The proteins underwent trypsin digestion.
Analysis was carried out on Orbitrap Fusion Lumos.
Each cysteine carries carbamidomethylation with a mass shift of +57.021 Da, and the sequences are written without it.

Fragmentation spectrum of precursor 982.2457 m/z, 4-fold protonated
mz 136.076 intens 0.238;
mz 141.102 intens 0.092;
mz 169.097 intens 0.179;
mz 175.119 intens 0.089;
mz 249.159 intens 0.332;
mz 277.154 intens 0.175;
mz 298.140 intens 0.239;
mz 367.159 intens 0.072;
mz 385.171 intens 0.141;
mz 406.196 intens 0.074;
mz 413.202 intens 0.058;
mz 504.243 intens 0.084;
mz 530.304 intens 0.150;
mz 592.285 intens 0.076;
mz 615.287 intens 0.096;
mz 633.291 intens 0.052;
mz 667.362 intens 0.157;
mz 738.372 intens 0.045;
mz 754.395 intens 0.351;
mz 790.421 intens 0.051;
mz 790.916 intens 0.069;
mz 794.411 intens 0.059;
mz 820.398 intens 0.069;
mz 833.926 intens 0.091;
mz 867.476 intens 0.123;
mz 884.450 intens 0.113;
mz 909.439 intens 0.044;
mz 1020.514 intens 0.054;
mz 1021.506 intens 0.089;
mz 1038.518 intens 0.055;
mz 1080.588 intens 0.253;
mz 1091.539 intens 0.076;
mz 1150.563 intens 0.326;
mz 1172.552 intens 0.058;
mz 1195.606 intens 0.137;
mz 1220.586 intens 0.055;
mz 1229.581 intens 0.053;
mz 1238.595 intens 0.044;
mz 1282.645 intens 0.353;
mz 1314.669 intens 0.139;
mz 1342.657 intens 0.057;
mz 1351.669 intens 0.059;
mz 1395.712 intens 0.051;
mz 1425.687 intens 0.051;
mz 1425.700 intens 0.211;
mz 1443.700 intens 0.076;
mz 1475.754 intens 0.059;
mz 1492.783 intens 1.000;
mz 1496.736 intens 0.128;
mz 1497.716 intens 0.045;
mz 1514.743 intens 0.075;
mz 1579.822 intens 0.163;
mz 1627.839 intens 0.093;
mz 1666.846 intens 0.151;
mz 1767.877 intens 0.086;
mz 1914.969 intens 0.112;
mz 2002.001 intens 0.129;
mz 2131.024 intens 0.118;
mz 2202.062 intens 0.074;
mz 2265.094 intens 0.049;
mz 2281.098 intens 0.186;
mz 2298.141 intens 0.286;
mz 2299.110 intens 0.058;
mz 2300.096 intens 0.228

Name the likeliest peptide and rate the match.
YLESLDLSHNGLTALPAESFTSSPLSDVNLSHNQLR (99%)

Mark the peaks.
[(175.119, "y1+"), (530.304, "y4+"), (667.362, "y5+"), (754.395, "y6+"), (867.476, "y7+"), (1080.588, "y9+"), (1195.606, "y10+"), (1282.645, "y11+"), (1395.712, "y12+"), (1492.783, "y13+"), (1579.822, "y14+"), (790.421, "y14++"), (1666.846, "y15+"), (833.926, "y15++"), (1767.877, "y16+"), (884.450, "y16++"), (1914.969, "y17+"), (2002.001, "y18+"), (2131.024, "y19+"), (2202.062, "y20+"), (2299.110, "y21+"), (277.154, "b2+"), (406.196, "b3+"), (1172.552, "b10+"), (1229.581, "b11+"), (615.287, "b11++"), (1342.657, "b12+"), (1443.700, "b13+"), (1514.743, "b14+"), (1627.839, "b15+"), (1475.754, "y13-NH3+"), (738.372, "y13-NH3++"), (2281.098, "y21-H2O+"), (1425.700, "b13-H2O+"), (1496.736, "b14-H2O+"), (1497.716, "b14-NH3+"), (249.159, "a2+"), (1314.669, "a12+"), (141.102, "internal-PA-CO"), (169.097, "internal-PA"), (298.140, "internal-PAE"), (385.171, "internal-PAES"), (413.202, "internal-PLSD"), (136.076, "imm. Y"), (790.916, "y14++ isotope")]

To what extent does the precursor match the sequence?
The calculated m/z is 982.2446, so the error is +1.1 ppm.

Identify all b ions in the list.
b2, b3, b10, b11, b12, b13, b14 and b15.